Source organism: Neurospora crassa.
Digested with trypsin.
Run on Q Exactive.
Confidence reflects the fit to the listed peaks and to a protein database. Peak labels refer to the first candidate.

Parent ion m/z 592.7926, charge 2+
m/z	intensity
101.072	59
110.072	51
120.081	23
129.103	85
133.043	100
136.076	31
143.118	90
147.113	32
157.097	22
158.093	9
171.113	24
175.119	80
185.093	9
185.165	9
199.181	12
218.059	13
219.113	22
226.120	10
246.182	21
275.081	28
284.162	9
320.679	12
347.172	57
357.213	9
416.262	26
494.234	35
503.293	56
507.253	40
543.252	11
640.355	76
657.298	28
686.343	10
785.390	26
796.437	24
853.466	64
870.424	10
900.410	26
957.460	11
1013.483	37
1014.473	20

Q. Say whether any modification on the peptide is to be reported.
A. None.

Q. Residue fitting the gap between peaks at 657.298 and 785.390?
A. A residue mass of 128.095, that of lysine (K), matches the observed gap of 128.092.

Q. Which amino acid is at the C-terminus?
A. R, arginine.

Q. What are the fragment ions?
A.
mz,ion
129.103,a2
175.119,y1
101.072,immonium Q
347.172,y3
494.234,y4
136.076,immonium Y
657.298,y5
900.410,y7
785.390,y6
120.081,immonium F
157.097,b2
543.252,y9^2+
158.093,y1-NH3

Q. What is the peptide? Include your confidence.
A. VGQDKYFGDR
Confidence in the match: 90%

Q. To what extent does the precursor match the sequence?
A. Theory gives m/z 592.7884; the error is then +7.1 ppm.

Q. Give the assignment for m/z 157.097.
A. The ion b2 gives the peak at m/z 157.097; it corresponds to the first 2 residues (VG), charge 1+.

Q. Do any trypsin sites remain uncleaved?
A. 1 skipped, after K5.

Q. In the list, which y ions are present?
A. y1, y3, y4, y5, y6, y7 and y9.